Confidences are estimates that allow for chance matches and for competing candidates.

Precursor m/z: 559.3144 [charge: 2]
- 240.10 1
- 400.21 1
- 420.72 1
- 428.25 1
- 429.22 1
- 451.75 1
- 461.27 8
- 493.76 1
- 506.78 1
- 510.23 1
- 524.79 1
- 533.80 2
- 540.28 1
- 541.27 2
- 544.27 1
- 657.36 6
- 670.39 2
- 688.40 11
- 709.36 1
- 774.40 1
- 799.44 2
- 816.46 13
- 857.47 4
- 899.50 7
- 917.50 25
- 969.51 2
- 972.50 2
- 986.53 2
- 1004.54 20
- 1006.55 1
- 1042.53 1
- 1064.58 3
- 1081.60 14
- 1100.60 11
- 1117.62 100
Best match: ISTQQVK[Lactyl]NK, 75% / another sequence or form, 25%
Observed mass: 1116.614 Da
Marked peaks: 1117.62 precursor, 917.50 y7, 1004.54 y8, 816.46 y6, 688.40 y5, 461.27 y3, 899.50 y7-H2O, 657.36 b6, 857.47 b7, 799.44 y6-NH3, 986.53 y8-H2O, 400.21 y6-NH3²⁺, 540.28 b5-H2O, 493.76 y8-H2O²⁺, 428.25 QVK[Lactyl] internal

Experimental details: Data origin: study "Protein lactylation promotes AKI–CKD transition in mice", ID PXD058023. The sample analysed here came from Mus musculus. The sample was digested using trypsin. Instrument used: timsTOF Pro. Where isotope peaks gave a fragment's charge, it was converted to its singly charged m/z.